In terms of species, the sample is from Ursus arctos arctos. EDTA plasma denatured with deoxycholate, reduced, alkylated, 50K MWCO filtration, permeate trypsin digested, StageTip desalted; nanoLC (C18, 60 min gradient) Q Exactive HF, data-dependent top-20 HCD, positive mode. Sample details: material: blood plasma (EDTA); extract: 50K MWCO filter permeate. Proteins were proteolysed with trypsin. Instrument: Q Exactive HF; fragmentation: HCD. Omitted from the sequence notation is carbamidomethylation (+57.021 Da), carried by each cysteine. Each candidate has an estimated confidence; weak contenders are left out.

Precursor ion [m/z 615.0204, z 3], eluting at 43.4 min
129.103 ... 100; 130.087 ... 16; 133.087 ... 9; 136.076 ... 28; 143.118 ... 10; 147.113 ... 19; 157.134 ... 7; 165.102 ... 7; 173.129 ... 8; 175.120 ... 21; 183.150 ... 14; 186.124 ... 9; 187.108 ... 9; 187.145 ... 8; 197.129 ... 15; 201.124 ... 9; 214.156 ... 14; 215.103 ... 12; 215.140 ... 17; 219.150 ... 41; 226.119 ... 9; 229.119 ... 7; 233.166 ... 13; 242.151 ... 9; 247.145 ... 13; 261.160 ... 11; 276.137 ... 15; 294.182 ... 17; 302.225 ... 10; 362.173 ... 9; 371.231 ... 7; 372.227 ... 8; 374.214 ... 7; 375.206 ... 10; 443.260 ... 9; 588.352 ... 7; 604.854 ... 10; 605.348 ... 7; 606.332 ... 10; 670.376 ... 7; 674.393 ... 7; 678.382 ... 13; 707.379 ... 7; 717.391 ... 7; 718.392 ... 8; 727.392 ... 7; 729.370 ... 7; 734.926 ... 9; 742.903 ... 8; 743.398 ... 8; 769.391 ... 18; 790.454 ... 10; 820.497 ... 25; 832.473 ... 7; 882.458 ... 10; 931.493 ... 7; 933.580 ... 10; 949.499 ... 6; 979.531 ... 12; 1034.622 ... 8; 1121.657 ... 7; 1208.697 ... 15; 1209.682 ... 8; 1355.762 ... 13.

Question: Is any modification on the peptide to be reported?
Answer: Modifications to report: none.

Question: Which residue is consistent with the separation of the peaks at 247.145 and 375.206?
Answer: Gap 128.061: glutamine (Q), residue mass 128.059.

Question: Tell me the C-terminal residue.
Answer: Lysine, written K.

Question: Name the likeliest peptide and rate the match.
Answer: VFQLFSSTLGKDLLFK
Assignment confidence: almost certain, 99%
Alternative assignments: none

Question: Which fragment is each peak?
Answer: 147.113 = y1; 294.182 = y2; 820.497 = y7; 933.580 = y8; 1034.622 = y9; 1121.657 = y10; 1208.697 = y11; 604.854 = y11(2+); 1355.762 = y12; 678.382 = y12(2+); 734.926 = y13(2+); 247.145 = b2; 375.206 = b3; 129.103 = y1-18; 130.087 = y1-17; 219.150 = a2